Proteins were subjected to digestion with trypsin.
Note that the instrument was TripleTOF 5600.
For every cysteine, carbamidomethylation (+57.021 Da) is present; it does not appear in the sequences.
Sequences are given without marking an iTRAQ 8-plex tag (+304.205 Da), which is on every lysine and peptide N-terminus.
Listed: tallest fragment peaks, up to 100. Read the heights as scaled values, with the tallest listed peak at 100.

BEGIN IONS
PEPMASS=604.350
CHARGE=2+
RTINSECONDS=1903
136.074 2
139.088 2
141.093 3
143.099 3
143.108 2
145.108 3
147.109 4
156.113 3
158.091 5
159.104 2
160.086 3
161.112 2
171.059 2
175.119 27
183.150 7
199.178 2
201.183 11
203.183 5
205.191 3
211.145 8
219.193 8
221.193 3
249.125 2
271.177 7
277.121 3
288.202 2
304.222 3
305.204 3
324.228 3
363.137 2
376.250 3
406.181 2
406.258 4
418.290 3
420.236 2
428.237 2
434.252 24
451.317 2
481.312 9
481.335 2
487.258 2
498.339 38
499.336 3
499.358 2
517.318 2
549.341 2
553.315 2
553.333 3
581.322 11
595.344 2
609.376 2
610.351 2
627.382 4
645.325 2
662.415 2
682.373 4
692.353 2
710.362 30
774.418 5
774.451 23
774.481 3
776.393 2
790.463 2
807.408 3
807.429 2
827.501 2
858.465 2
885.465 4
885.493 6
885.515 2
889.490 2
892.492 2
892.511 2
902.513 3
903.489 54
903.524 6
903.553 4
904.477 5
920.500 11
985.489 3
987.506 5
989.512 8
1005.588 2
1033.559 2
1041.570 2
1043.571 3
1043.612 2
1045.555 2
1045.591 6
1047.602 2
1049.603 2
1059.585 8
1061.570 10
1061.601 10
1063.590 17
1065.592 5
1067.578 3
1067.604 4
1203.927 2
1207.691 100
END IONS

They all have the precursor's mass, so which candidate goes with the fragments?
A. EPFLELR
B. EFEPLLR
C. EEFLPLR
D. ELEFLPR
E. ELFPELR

B (EFEPLLR). Looking at matched b and y ions, we get 5 for A, 9 for B, 7 for C, 3 for D and 5 for E.

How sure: 0.99
Marked peaks: 158.091: y1-NH3, 175.119: y1, 271.177: y2-NH3, 288.202: y2, 324.228: int. PLL, 406.258: a1, 434.252: b1, 481.312: y4-NH3, 487.258: int. FEPL, 498.339: y4, 553.333: a2, 581.322: b2, 595.344: prec-H2O^2, 609.376: y5-H2O, 610.351: y5-NH3, 627.382: y5, 682.373: a3, 692.353: b3-H2O, 710.362: b3, 774.451: y6, 892.511: a5, 920.500: b5, 1207.691: prec